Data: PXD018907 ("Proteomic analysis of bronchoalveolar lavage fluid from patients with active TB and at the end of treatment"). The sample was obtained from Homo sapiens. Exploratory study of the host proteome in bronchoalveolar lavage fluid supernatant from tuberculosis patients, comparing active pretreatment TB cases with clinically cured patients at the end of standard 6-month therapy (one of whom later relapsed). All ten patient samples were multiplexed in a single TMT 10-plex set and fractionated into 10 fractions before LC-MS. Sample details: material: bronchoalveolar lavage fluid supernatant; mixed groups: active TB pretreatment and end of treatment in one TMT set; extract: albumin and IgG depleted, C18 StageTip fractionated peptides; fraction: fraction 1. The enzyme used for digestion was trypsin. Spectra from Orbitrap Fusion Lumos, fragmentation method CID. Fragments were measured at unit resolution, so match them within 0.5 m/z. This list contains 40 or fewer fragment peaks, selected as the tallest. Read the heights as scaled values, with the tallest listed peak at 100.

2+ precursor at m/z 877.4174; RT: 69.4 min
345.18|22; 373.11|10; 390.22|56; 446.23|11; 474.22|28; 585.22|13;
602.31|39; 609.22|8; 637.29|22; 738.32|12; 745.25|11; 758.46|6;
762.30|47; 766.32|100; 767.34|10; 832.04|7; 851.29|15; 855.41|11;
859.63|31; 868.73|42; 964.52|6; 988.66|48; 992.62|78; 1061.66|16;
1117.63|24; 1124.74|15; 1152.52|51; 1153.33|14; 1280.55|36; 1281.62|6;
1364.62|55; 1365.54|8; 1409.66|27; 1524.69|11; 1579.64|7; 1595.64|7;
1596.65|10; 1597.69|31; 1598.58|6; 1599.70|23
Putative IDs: {"[+229.1629]-DEYELLC[+57.0215]PDNTR": "confident"}
Molecular formula: C71[13C]4H117N18[15N]O27S
Precursor error: +0.6 ppm
Explained intensity: 81%
Bond coverage: 8 of 11
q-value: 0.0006
Organism: Homo sapiens
Fragment matches: 345.18 (b1), 390.22 (y3), 446.23 (a2), 474.22 (b2), 585.22 (y5-NH3), 602.31 (y5), 609.22 (a3), 637.29 (b3), 738.32 (a4), 745.25 (y6-NH3), 762.30 (y6), 766.32 (b4), 767.34 (b4 isotope), 851.29 (a5), 868.73 (p-H2O++), 964.52 (a6), 988.66 (y8), 992.62 (b6), 1117.63 (y9), 1152.52 (b7), 1153.33 (b7 isotope), 1280.55 (y10), 1281.62 (y10 isotope), 1364.62 (b9), 1365.54 (b9 isotope), 1409.66 (y11), 1579.64 (b11)